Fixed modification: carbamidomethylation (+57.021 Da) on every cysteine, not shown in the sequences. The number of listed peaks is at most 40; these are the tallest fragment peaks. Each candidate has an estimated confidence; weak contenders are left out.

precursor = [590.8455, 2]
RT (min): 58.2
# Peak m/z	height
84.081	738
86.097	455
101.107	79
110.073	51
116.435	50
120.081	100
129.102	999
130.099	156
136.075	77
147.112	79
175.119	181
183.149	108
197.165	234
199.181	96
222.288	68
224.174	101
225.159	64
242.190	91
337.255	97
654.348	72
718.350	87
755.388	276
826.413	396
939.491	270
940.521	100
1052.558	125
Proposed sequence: KLIAGVFYNR
Confidence in the match: very likely
Lower-ranked matches: none close
PTMs: none | Elemental formula: C56H89N15O13 | Calculated monoisotopic mass: 1179.6764 Da | Intensity explained: 57% | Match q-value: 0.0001 | Protein match: Endolytic murein transglycosylase (mltG, A0A0H2ZLQ1) | Position in protein: 436-445 | Order not shown by the fragments: K1-L2, G5-N9
Fragment assignments: 84.08 (Imm-K-NH3), 86.10 (Imm-L/I), 826.41 (y7), 755.39 (y6), 939.49 (y8), 175.12 (y1), 224.17 (b2-H2O), 120.08 (Imm-F), 337.26 (b3-H2O), 242.19 (b2), 101.11 (a1), 136.08 (Imm-Y), 225.16 (b2-NH3)

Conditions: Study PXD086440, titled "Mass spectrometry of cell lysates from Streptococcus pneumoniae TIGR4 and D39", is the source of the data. Organisms in this study: Streptococcus pneumoniae TIGR4 and Streptococcus pneumoniae D39. Sample conditions: strain: TIGR4; genotype: wild type; material: cell lysate; extract: size-exclusion fractions 4-5, >10 kDa, SDS-PAGE band. Digestion enzyme: trypsin. Instrument | Q Exactive HF.